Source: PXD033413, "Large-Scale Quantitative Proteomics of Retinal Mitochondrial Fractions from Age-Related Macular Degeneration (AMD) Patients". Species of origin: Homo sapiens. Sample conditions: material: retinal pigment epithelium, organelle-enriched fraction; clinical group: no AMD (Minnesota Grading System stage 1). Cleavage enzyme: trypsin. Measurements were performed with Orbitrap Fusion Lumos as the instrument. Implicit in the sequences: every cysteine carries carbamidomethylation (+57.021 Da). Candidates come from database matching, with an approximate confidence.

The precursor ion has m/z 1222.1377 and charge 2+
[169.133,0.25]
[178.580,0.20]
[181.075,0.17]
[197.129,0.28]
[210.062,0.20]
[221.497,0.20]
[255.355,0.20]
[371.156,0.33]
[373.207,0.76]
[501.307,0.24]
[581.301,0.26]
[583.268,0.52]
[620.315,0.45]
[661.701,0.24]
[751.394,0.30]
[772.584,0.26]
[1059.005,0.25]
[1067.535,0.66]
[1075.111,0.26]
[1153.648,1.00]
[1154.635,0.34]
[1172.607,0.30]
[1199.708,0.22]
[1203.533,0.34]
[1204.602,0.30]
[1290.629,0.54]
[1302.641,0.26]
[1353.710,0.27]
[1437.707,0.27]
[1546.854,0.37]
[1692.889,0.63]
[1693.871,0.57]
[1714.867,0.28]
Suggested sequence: VPLPSADAPNQAEPDVLVEKPEK
Conf.: good, 90%
Mods: none
Calculated mass: 2442.2642 Da
Precursor mass error: -1.4 ppm
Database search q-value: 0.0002
Protein's organism: Homo sapiens
Neutral mass: 2442.261 Da
Fragment annotation: 169.133 (a2) | 197.129 (b2) | 371.156 (int. PSAD) | 373.207 (y3) | 501.307 (y4) | 751.394 (b8) | 1059.005 (y20-17^2+) | 1067.535 (y20^2+) | 1153.648 (y10) | 1172.607 (y22^2+) | 1290.629 (b13) | 1353.710 (y12) | 1692.889 (y15) | 1714.867 (b17)